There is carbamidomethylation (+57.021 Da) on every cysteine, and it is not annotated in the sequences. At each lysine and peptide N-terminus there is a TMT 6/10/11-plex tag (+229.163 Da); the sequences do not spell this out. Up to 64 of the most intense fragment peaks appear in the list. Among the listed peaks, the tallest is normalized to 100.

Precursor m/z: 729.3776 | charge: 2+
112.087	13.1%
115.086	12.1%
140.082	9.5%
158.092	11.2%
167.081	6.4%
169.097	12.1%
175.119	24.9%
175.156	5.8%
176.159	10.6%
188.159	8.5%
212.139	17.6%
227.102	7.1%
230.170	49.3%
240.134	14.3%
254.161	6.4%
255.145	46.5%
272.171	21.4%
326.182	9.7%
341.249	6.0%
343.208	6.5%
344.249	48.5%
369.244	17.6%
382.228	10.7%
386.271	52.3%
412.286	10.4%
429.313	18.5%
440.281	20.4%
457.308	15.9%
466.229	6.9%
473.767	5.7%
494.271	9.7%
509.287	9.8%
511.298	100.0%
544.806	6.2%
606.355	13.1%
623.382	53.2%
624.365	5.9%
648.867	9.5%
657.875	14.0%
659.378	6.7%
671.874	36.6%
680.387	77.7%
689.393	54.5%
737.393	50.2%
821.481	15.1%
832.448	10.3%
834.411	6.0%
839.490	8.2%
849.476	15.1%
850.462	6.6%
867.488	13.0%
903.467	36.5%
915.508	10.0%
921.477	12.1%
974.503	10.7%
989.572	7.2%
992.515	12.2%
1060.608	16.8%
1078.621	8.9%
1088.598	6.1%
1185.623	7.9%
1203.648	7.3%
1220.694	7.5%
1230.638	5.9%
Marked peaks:
175.119: y1
272.171: y2
343.208: y3
511.298: y5
737.393: y7
386.271: b1
457.308: b2
158.092: y1-NH3
254.161: y2-H2O
255.145: y2-NH3
326.182: y3-NH3
494.271: y5-NH3
903.467: y9-H3PO4
974.503: y10-H3PO4
440.281: b2-NH3
623.382: b4-H3PO4
849.476: b6-H3PO4
473.767: b7-H3PO4^2+
509.287: b8-H3PO4^2+
1088.598: b9-H3PO4
544.806: b9-H3PO4^2+
429.313: a2
680.387: prec-H3PO4^2+
169.097: int(AP)
227.102: int(PE)
240.134: int(PAA)
466.229: int(PEPAA)
112.087: immonium R-NH3
230.170: tag ion
Peptide call: RAPS(ph)PEPAAPR
Assignment confidence: very strong
Not ruled out: none close
Modifications: phosphorylation on S4
Monoisotopic mass: 1456.7391 Da
Share of listed intensity explained: 61%
Cleavages seen: 7 of 10
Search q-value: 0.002
Taxon: Homo sapiens
Residues whose order the peaks leave open: P3-S4, P5-E6, P7-A8

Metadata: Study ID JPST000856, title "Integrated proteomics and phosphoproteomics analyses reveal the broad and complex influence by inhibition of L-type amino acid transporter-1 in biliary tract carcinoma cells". The analysed material came from Homo sapiens. The sample: strain: KKU-100; material: biliary tract cancer cells; extract: IMAC phosphopeptide enrichment. Protease for the digest: trypsin. Analysis was carried out on Q Exactive.